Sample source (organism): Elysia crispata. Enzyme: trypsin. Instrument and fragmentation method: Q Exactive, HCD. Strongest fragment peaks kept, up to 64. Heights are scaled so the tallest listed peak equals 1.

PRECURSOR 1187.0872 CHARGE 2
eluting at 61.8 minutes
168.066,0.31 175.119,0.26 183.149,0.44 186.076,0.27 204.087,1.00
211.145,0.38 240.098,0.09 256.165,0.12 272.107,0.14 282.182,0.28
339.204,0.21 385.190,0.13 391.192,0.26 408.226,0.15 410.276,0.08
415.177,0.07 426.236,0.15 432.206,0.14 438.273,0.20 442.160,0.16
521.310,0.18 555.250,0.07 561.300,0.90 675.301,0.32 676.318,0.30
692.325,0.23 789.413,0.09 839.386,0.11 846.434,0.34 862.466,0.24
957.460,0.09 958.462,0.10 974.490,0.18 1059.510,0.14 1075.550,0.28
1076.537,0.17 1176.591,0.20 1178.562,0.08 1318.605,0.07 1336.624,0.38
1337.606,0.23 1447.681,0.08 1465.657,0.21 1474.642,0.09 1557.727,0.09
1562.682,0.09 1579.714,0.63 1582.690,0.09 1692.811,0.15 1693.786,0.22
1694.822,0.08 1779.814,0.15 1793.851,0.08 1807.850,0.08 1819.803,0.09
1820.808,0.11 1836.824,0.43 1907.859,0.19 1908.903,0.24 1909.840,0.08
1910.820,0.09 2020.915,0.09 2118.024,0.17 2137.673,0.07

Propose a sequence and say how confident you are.
GVVPLAGSINEC[Carbamidomethyl]TTQGLDGLSER (almost certain)

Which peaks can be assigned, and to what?
175.12 = y1 | 183.15 = PL-28 internal | 211.15 = PL internal | 256.17 = b3 | 282.18 = PLA internal | 339.20 = PLAG internal | 391.19 = y3 | 426.24 = PLAGS internal | 561.30 = y5 | 676.32 = y6 | 789.41 = y7 | 846.43 = y8 | 957.46 = y9-17 | 958.46 = y9-17 iso1 | 974.49 = y9 | 1059.51 = y20^2 | 1075.55 = y10 | 1176.59 = y11 | 1178.56 = precursor-17^2 | 1318.61 = y12-18 | 1336.62 = y12 | 1465.66 = y13 | 1562.68 = y14-17 | 1579.71 = y14 | 1692.81 = y15 | 1779.81 = y16 | 1819.80 = y17-17 | 1820.81 = y17-17 iso1 | 1836.82 = y17 | 1907.86 = y18 | 2118.02 = y20

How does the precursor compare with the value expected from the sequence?
We calculate m/z 1187.0894, so the error is -1.8 ppm.

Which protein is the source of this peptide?
Fructose-bisphosphate aldolase (RRG08_045548, A0AAE1AD25), residues 151 to 173.